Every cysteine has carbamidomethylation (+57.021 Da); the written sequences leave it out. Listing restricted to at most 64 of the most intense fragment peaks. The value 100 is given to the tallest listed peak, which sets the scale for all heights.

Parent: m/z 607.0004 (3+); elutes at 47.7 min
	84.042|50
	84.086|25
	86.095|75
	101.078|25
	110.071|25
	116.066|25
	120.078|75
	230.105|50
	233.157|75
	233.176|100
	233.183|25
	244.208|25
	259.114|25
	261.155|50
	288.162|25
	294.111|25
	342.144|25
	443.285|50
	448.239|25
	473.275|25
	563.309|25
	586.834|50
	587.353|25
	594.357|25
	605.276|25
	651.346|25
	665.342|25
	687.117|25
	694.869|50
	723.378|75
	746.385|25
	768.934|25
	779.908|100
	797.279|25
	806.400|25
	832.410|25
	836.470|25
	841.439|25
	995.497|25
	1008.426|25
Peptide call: FLLGSEPLRNETISSR (50%) / FLLGSEPLRNETLSSR (50%)
Leucine and isoleucine cannot be told apart here.
Observed mass: 1817.979 Da
Explained peaks (top candidate): y(14)²⁺ 779.91; L/I immonium 86.10; F immonium 120.08; y(13)²⁺ 723.38; b(2) 261.16; y(10)²⁺ 586.83; y(12)²⁺ 694.87; y(5) 563.31; y(11)²⁺ 651.35; y(7) 806.40; y(15)²⁺ 836.47

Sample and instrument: Sample conditions: organism: Helicobacter pylori. Cleaved with trypsin.